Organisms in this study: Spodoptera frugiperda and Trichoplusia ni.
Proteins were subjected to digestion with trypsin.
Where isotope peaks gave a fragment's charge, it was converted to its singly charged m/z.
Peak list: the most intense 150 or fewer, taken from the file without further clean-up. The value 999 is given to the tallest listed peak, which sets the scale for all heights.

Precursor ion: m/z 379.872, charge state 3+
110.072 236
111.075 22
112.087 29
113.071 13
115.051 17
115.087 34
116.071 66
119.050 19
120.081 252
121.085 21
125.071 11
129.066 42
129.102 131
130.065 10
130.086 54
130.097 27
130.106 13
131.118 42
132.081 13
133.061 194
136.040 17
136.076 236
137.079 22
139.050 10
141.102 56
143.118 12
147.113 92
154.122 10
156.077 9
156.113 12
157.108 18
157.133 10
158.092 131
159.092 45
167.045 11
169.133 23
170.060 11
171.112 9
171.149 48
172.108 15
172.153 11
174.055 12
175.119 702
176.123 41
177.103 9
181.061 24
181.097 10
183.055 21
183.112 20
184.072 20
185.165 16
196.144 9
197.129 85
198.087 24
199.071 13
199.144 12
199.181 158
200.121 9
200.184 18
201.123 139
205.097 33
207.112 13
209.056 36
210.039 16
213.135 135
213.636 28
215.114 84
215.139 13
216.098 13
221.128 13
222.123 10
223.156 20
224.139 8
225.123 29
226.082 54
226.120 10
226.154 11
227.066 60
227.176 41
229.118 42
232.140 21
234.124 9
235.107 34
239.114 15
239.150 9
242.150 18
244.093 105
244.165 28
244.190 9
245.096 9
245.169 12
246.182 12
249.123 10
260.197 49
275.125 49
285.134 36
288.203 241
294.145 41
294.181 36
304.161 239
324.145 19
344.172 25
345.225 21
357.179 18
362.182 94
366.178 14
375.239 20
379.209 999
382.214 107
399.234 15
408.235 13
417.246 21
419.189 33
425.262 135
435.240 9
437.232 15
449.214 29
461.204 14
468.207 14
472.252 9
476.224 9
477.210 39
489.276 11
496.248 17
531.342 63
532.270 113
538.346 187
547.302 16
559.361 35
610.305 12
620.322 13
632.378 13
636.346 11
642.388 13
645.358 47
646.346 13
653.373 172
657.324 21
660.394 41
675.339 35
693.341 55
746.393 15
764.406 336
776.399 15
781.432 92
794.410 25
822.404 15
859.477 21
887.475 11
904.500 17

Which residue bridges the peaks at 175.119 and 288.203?
The gap comes to 113.084. The residue that fits is leucine or isoleucine (L/I), residue mass 113.084.

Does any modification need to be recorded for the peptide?
Nope.

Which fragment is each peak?
H immonium (110.072), H immonium 13C (111.075), R-NH3 immonium (112.087), y(1)-H2O (157.108), y(1)-NH3 (158.092), y(1) (175.119), y(1) 13C (176.123), int. DL-CO (201.123), y(3)++ (213.135), y(3)++ 13C (213.636), a(2) (216.098), b(2)-H2O (226.082), b(2)-NH3 (227.066), int. DL (229.118), int. QI (242.150), b(2) (244.093), b(2) 13C (245.096), y(2) (288.203), b(3) (357.179), int. DLH (366.178), y(6)-H2O++ (382.214), y(3)-NH3 (408.235), y(3) (425.262), b(4)-NH3 (468.207), y(4) (538.346), y(5)-NH3 (636.346), y(5) (653.373), y(6)-NH3 (764.406), y(6) (781.432)

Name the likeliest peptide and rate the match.
DQIQDLHIR, 0.99

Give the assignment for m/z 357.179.
It is b(3) at m/z 357.179: the first 3 residues (DQI), charge 1+.

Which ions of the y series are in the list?
y1, y2, y3, y4, y5 and y6.

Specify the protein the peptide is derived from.
Optineurin isoform X1 (LOC118266174, A0A9R0DP73, Spodoptera frugiperda), residues 360 to 368; number of other genes with the same peptide: 1.